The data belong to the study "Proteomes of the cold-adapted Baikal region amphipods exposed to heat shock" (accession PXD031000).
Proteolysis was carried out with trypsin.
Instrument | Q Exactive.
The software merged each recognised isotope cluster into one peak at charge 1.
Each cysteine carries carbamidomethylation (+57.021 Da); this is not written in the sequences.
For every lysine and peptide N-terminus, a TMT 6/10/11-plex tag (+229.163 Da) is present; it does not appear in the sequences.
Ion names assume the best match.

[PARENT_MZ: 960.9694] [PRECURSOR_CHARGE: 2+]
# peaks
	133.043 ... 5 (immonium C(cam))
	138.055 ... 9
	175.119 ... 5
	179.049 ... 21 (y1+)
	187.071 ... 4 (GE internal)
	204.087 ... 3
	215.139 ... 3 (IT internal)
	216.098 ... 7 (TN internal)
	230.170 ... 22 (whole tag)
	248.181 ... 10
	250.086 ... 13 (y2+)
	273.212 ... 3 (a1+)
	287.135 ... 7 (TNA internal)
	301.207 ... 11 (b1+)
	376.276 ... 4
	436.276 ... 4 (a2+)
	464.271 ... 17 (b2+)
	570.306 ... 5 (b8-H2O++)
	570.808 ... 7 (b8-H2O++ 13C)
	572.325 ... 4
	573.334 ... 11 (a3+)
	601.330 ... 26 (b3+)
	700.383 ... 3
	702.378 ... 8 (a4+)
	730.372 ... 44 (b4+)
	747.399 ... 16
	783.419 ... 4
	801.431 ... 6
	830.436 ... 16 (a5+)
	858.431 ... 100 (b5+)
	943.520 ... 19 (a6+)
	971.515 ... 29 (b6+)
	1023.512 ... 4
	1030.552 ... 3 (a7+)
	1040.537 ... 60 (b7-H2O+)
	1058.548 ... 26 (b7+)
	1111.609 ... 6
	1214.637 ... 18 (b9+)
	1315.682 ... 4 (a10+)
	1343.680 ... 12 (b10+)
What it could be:
- AYHEQISVGEITNAC 0.99
Elemental formula: C79[13C]4H130N21[15N]O28S
Calculated mass: 1919.9250 Da
Matched intensity: 87%
Cleavages seen: 11 of 14
Observed mass: 1919.924 Da